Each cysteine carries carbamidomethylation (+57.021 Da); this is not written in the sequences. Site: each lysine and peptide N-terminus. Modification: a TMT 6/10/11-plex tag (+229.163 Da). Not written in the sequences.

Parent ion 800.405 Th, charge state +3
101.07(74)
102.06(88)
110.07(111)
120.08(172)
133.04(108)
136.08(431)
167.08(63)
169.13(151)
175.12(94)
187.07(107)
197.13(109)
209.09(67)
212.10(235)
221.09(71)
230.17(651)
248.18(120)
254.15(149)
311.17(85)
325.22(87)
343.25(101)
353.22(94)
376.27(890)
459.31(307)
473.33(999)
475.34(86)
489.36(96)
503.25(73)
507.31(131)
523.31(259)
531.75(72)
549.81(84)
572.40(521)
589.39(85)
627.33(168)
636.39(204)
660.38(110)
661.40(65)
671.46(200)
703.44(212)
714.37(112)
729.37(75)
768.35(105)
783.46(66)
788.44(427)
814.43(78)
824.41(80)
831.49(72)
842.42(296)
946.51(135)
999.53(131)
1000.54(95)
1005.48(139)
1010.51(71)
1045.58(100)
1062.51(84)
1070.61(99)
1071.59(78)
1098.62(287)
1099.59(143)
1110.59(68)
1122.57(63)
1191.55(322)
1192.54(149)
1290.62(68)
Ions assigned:
376.27  y1 +K
523.31  y2 +M(+15.99)
636.39  y3 +I
1010.51  y6 +DCV
627.33  b3 +SYF
714.37  b4 +S
842.42  b5 +Q
1005.48  b6 +Y
1062.51  b7 +G
1191.55  b8 +E
1290.62  b9 +V
459.31  y2-CH4SO
572.40  y3-CH4SO
671.46  y4-CH4SO
831.49  y5-CH4SO
1045.58  y7-CH4SO
824.41  b5-H2O
101.07  Q immonium
102.06  E immonium
120.08  F immonium
133.04  C(cam) immonium
136.08  Y immonium
230.17  whole tag
Match: SYFSQYGEVVDCVIM(+15.99)K - very strong, 99%
Mods: oxidation on M15; Molecular formula: C102[13C]8H169N21[15N]2O32S2; Share of listed intensity explained: 49%; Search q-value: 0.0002; Protein match: DAZ-associated protein 1 (DAZAP1, Q5ZM92); Location: 29-44; Species: Gallus gallus; Observed mass: 2398.193 Da; Stretches of unproven order: S1-F3, D11-V13

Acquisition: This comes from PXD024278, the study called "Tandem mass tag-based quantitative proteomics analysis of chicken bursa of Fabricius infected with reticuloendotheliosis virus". Sampled organism(s): Gallus gallus. Experimental condition: strain: specific-pathogen-free chicken; material: bursa of Fabricius; fraction: 5. Digested with trypsin. Instrument and fragmentation method: Q Exactive Plus, HCD.